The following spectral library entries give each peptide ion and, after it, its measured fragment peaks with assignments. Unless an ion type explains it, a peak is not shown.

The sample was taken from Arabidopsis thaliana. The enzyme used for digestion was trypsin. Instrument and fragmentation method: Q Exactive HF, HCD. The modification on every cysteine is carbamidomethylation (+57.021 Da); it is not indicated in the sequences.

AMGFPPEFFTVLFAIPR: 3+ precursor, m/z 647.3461
175.090 27 a_2
175.119 13 y_1
201.123 9 int(TV)
203.085 29 b_2
227.103 9 int(PE)
255.145 23 y_2-NH3
260.107 35 b_3
272.172 25 y_2
324.156 19 int(PPE)
379.180 25 a_4
385.256 19 y_3
407.175 9 b_4
456.294 49 y_4
471.224 14 int(FPPE)
603.362 100 y_5
618.292 13 int(PPEFF)
716.445 69 y_6
758.423 10 y_13-H2O^2+
767.427 47 y_13^2+
815.518 23 y_7
877.389 11 b_8
916.556 19 y_8
1063.634 12 y_9
1107.500 6 b_10-H2O
1210.706 10 y_10
1436.786 8 y_12
Match probability: 99%

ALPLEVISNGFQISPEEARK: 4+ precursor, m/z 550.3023
157.134 68 a_2
177.102 7 int(GF-CO)
183.149 29 int(LP-CO)
185.128 20 b_2
201.123 7 int(IS)
205.097 6 int(GF)
211.144 26 int(LP)
259.103 8 int(SNG)
276.134 9 int(FQ)
333.157 10 int(GFQ)
340.187 50 int(PLE)
365.198 41 y_6^2+
374.251 12 y_3
408.714 30 y_7^2+
439.255 53 int(PLEV)
465.256 11 y_8^2+
503.295 12 y_4
520.279 19 y_9-H2O^2+
520.775 37 y_9-NH3^2+
524.311 7 b_5
529.286 14 y_9^2+
552.338 18 int(PLEVI)
602.823 6 y_10^2+
623.380 14 b_6
631.331 14 y_11^2+
723.355 11 y_13-NH3^2+
729.389 85 y_6
731.869 21 y_13^2+
788.406 7 y_14^2+
816.420 100 y_7
929.504 45 y_8
1040.547 8 y_9-NH3
1057.562 19 y_9
Match probability: 99%

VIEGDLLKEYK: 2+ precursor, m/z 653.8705
185.165 100 a_2
213.160 34 b_2
310.176 17 y_2
567.314 18 y_4
604.332 14 y_10^2+
965.531 39 y_8
1076.561 18 y_9-H2O
1094.572 80 y_9
Match probability: 99%

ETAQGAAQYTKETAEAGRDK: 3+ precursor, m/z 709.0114
200.103 19 int(AQ)
203.103 11 a_2
213.087 19 b_2-H2O
284.121 12 b_3-H2O
301.151 14 int(TAQ)
469.205 15 b_5-H2O
546.299 16 y_5
675.342 14 y_6
684.840 17 y_12^2+
740.359 9 y_13-NH3^2+
746.380 16 y_7
784.387 40 y_14^2+
819.907 17 y_15^2+
839.409 11 y_16-H2O^2+
847.428 19 y_8
848.420 100 y_16^2+
903.935 31 y_17-NH3^2+
912.451 17 y_17^2+
947.967 33 y_18^2+
976.474 22 y_9
1205.605 14 y_11
1368.677 10 y_12
Match probability: 99%

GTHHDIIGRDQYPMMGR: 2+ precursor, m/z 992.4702
175.119 21 y_1
232.140 7 y_2
296.135 14 b_3
405.199 9 a_4
433.194 9 b_4
548.221 31 b_5
574.248 9 y_5-NH3
591.274 20 y_5
661.305 14 b_6
718.861 50 y_12^2+
754.335 9 y_6
774.388 10 b_7
776.375 11 y_13^2+
811.379 6 b_14^2+
844.903 10 y_14^2+
865.371 8 y_7-NH3
882.396 60 y_7
913.435 7 y_15^2+
983.464 47 precursor-H2O^2+
983.960 100 precursor-NH3^2+
997.422 11 y_8
1102.539 54 b_10
1193.518 14 y_10-NH3
1306.606 9 y_11-NH3
1365.664 7 a_12
1393.661 14 b_12
1419.689 8 y_12-NH3
1436.716 13 y_12
1534.712 12 y_13-NH3
1671.783 7 y_14-NH3
1809.820 7 b_16
Match probability: 99%

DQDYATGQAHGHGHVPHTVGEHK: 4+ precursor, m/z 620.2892
147.113 18 y_1
226.082 18 b_2-H2O
227.066 35 b_2-NH3
235.121 16 int(PH)
244.093 71 b_2
251.103 44 int(DY-CO)
279.098 29 int(DY)
284.172 23 y_2
342.094 34 b_3-NH3
350.136 12 int(DYA)
359.120 57 b_3
443.731 24 y_8-H2O^2+
452.736 51 y_8^2+
470.237 13 y_4
569.299 15 y_5
595.629 19 y_17^3+
629.313 38 y_18^3+
652.990 38 y_19^3+
670.353 25 y_6
696.348 18 y_13^2+
707.347 19 y_20^3+
745.687 21 y_21^3+
764.881 18 y_14^2+
800.401 17 y_15^2+
886.456 20 y_8-H2O
892.938 24 y_17^2+
904.465 100 y_8
943.464 27 y_18^2+
978.982 19 y_19^2+
Match probability: 99%